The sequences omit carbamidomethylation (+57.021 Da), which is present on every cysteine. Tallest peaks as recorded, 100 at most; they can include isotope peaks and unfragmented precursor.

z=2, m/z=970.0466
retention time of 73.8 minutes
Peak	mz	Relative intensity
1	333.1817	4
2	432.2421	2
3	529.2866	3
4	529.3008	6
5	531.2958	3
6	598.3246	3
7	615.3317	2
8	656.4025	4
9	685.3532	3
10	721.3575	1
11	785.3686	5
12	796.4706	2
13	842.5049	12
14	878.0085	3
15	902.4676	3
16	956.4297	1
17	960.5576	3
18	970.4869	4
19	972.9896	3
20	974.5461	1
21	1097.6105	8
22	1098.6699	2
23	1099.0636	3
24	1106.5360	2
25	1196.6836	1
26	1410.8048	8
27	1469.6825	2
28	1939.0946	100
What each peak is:
prec	1939.0946
b8	842.5049
y10	1097.6105
b13	1410.8048
y5	529.3008
y3	333.1817
b6	615.3317
y4	432.2421
y11	1196.6836
Peptide: SVISEVKVPVLCVPVDAK
Reliability: fairly confident
PTMs: only the fixed ones | Molecular formula: C87H151N21O26S | Calculated mass: 1938.0860 Da | Bonds covered: 6 of 17 | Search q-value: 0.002 | From protein: Nucleotide-binding universal stress protein, UspA family (SAMN05444388_12132, A0A1M5VZE2) | Protein positions: 134-151 | Species: Flavobacterium johnsoniae | Precursor neutral mass: 1938.079 Da | Peptide ends: one end was not made by the enzyme | Residues the ladder does not order: S1-V6, P9-V13, D16-K18

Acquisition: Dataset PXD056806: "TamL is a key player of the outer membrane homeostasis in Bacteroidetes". Sampled organism(s): Flavobacterium johnsoniae. Sample conditions: medium: CYE medium. Protein digestion was performed with trypsin. Analysis was carried out on timsTOF Pro.